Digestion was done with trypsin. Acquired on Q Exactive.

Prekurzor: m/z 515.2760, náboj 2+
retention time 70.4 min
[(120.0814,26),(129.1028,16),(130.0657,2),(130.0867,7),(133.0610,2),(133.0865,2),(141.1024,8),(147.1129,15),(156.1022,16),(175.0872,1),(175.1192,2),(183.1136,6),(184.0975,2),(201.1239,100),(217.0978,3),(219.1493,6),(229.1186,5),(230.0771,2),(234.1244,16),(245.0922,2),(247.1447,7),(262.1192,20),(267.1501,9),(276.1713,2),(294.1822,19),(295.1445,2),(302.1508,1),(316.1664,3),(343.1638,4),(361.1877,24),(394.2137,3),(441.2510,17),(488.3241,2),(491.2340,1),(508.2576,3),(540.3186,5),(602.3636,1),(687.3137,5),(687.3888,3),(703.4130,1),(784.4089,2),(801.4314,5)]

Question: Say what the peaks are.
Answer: 147.1129 (y1 +K) | 294.1822 (y2 +F) | 441.2510 (y3 +F) | 540.3186 (y4 +V) | 687.3888 (y5 +F) | 801.4314 (y6 +N) | 229.1186 (b2 +DI) | 343.1638 (b3 +N) | 129.1028 (y1-H2O) | 130.0867 (y1-NH3) | 276.1713 (y2-H2O) | 784.4089 (y6-NH3) | 201.1239 (a2) | 219.1493 (internal-FV-CO) | 234.1244 (internal-NF-CO) | 247.1447 (internal-FV) | 262.1192 (internal-NF) | 267.1501 (internal-FF-CO) | 295.1445 (internal-FF) | 361.1877 (internal-NFV) | 394.2137 (internal-FVF) | 508.2576 (internal-NFVF) | 120.0814 (immonium F)

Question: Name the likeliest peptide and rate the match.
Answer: DINFVFFK
Confidence: near certain